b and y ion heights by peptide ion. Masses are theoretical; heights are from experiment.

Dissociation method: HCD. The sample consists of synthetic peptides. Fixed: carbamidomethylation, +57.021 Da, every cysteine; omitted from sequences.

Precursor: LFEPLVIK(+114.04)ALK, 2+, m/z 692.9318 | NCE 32
147.113 6 y1,
260.197 3 y2,
261.160 47 b2,
331.234 5 y3,
390.202 11 b3,
487.255 1 b4,
498.334 43 y8++,
562.856 1 y9++,
563.337 1 b9++,
573.372 18 y4,
600.339 2 b5,
686.456 32 y5,
699.408 2 b6,
785.524 23 y6,
898.608 13 y7,
995.661 100 y8,
1124.704 24 y9,
1271.772 3 y10

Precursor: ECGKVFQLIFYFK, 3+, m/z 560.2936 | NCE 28
147.113 9 y1,
290.081 5 b2,
294.181 23 y2,
302.660 5 y4++,
359.202 9 y5++,
415.744 2 y6++,
425.200 3 b7++,
457.245 23 y3,
479.773 1 y7++,
481.742 4 b8++,
553.308 1 y8++,
574.265 2 b5,
604.313 100 y4,
666.889 2 y10++,
695.400 32 y11++,
717.397 73 y5,
775.415 11 y12++,
830.481 48 y6,
849.392 5 b7,
958.540 10 y7,
962.476 6 b8,
1075.560 1 b9,
1105.608 4 y8,
1204.677 3 y9

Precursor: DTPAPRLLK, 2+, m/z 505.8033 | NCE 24
147.113 3 y1,
217.082 10 b2,
385.172 2 b4,
397.766 100 y7++,
448.290 19 y8++,
626.435 11 y5,
697.472 3 y6,
794.525 26 y7,
864.494 3 b8

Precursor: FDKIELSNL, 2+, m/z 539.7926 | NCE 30
132.102 90 y1,
246.145 84 y2,
263.103 33 b2,
333.177 32 y3,
373.708 23 b6++,
391.198 33 b3,
417.224 18 b7++,
474.245 13 b8++,
504.282 71 b4,
633.324 76 b5,
746.408 100 b6,
816.483 33 y7,
833.440 61 b7,
931.509 35 y8,
947.483 49 b8

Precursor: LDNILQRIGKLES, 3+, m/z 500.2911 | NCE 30
106.050 3 y1,
229.118 31 b2,
343.161 23 b3,
348.177 3 y3,
401.743 5 y7++,
456.245 4 b4,
465.772 13 y8++,
476.271 5 y4,
522.314 55 y9++,
533.293 6 y5,
576.348 10 b10++,
578.856 20 y10++,
635.878 61 y11++,
646.377 4 y6,
693.391 100 y12++,
802.478 5 y7,
853.489 3 b7,
930.537 12 y8,
1043.621 15 y9,
1151.690 3 b10

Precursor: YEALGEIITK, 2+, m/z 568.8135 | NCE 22
147.113 3 y1,
248.160 7 y2,
293.113 100 b2,
361.245 4 y3,
364.150 45 b3,
422.761 2 y8++,
474.329 4 y4,
477.234 13 b4,
487.282 1 y9++,
534.256 1 b5,
603.371 4 y5,
660.393 45 y6,
663.298 1 b6,
773.477 20 y7,
776.383 2 b7,
844.514 73 y8,
889.467 1 b8,
973.556 6 y9

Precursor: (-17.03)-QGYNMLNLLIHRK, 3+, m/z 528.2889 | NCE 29
147.113 3 y1,
169.061 8 b2,
220.640 4 y3++,
277.182 6 y4++,
303.214 4 y2,
332.124 8 b3,
333.724 8 y5++,
390.266 10 y6++,
440.273 15 y3,
446.167 33 b4,
447.288 55 y7++,
503.830 100 y8++,
553.357 20 y4,
569.350 71 y9++,
577.208 18 b5,
626.371 50 y10++,
666.441 13 y5,
707.903 4 y11++,
779.525 4 y6,
893.568 4 y7,
917.419 1 b8

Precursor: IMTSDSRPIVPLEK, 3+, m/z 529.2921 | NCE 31
147.113 9 y1,
245.132 10 b2,
276.155 9 y2,
486.292 24 y4,
519.819 27 y9++,
577.332 3 y10++,
585.361 2 y5,
620.848 12 y11++,
671.372 100 y12++,
736.893 44 y13++,
795.497 3 y7,
1197.630 2 b11

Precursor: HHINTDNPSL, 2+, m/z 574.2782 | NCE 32
110.071 9 imm(H),
132.102 3 y1,
219.134 10 y2,
275.125 35 b2,
302.154 2 b5++,
316.187 40 y3,
359.667 10 b6++,
388.209 16 b3,
416.688 19 b7++,
430.230 1 y4,
465.215 3 b8++,
502.252 10 b4,
603.300 3 b5,
718.327 24 b6,
832.370 100 b7,
1016.454 2 b9

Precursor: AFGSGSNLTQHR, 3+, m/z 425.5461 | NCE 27
175.119 10 y1,
219.113 18 b2,
271.146 1 y4++,
276.134 3 b3,
312.178 14 y2,
327.688 2 y5++,
384.709 5 y6++,
428.225 7 y7++,
440.236 16 y3,
456.736 22 y8++,
500.252 22 y9++,
528.763 100 y10++,
541.284 46 y4,
602.297 10 y11++,
654.368 17 y5,
768.411 12 y6,
855.443 4 y7,
912.465 6 y8

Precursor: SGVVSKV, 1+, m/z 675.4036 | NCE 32
244.129 100 b3,
246.181 36 y2,
333.213 68 y3,
343.198 30 b4,
430.230 23 b5,
432.282 27 y4,
531.350 3 y5,
558.325 7 b6,
588.372 2 y6